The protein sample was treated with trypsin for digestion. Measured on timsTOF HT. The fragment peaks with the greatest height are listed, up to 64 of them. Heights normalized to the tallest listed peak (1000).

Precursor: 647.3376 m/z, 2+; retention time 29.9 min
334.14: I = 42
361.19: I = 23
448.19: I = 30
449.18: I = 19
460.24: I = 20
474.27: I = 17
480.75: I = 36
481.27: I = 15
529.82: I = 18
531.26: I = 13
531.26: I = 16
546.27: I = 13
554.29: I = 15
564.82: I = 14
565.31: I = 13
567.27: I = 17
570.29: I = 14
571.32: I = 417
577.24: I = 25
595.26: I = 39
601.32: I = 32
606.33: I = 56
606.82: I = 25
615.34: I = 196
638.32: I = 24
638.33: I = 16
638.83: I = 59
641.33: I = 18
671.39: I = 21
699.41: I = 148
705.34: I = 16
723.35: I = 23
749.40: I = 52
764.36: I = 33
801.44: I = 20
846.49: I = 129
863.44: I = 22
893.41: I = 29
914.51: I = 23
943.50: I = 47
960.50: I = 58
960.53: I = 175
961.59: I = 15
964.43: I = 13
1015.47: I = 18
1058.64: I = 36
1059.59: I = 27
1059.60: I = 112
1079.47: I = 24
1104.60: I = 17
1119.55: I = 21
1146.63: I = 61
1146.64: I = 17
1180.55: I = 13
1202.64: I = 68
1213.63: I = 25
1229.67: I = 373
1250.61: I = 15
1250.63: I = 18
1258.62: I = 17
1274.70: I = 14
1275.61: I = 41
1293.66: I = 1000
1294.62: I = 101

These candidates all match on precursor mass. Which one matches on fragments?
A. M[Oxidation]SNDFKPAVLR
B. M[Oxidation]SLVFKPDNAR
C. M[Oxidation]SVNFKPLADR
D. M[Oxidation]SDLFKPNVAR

C, peptide M[Oxidation]SVNFKPLADR. Matched b and y ions: 3 for A, 3 for B, 13 for C and 3 for D.

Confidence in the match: near certain, 99%
Ions assigned: 361.19 = y3 +ADR, 474.27 = y4 +L, 571.32 = y5 +P, 699.41 = y6 +K, 846.49 = y7 +F, 960.53 = y8 +N, 1059.59 = y9 +V, 1146.63 = y10 +S, 334.14 = b3 +M[Oxidation]SV, 448.19 = b4 +N, 595.26 = b5 +F, 723.35 = b6 +K, 1119.55 = b10, 554.29 = y5-NH3, 943.50 = y8-NH3, 564.82 = y10-H2O^2, 565.31 = y10-NH3^2, 531.26 = b5-CH4SO, 577.24 = b5-H2O, 705.34 = b6-H2O, 615.34 = precursor-CH4SO^2, 638.33 = precursor-H2O^2, 638.83 = precursor-NH3^2, 1293.66 = precursor